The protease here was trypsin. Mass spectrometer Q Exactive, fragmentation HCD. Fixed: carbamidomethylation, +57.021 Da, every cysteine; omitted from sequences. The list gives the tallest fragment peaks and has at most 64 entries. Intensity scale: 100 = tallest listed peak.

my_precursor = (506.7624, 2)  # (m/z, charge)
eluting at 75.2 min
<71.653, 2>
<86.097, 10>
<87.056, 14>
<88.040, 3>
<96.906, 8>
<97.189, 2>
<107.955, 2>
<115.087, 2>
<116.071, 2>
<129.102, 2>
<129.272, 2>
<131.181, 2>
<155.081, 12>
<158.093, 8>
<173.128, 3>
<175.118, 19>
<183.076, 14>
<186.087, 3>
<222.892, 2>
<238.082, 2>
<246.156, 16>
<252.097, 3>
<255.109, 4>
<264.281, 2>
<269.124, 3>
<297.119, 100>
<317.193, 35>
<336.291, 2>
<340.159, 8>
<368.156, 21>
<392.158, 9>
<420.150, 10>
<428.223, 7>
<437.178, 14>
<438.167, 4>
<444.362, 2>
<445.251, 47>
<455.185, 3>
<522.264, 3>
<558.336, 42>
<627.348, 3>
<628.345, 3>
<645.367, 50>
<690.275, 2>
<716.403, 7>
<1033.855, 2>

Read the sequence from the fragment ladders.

The precursor sits at m/z 506.7624 with charge 2+, so the neutral mass is 1011.510 Da.

y-ion series, C-terminus onward, starting at 19.018 (water plus a proton):
y1 175.118: +156.100 = R
y2 246.156: +71.038 = A
y3 317.193: +71.037 = A
y4 445.251: +128.058 = Q
y5 558.336: +113.085 = L/I
y6 645.367: +87.031 = S
y7 716.403: +71.036 = A
The whole peptide (MH+) lies 296.11 above the last y ion, matching residues left unassigned

b ladder (N-terminus first), start = proton (1.007):
b 183.076: +182.069 = residues left unassigned
b 297.119: +114.043 = N
b 368.156: +71.037 = A
b 455.185: +87.029 = S

These steps get as far as <182.069>NASLQAAR, leaving the gaps open. I and L are not distinguished.

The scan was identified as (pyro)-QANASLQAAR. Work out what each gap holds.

Gap 182.069 -> (pyro)-QA (182.069)
Peptide mass: 1011.510 Da (calculated).

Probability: 99%
Assigned peaks:
b(3) 297.12
y(6) 645.37
y(4) 445.25
y(5) 558.34
y(3) 317.19
b(4) 368.16
y(1) 175.12
y(2) 246.16
imm N 87.06
b(5)-H2O 437.18
b(2) 183.08
a(2) 155.08
imm L/I 86.10
a(4) 340.16
y(1)-NH3 158.09
y(4)-NH3 428.22
y(7) 716.40
a(3) 269.12
b(5) 455.19
int(AN) 186.09
y(6)-NH3 628.35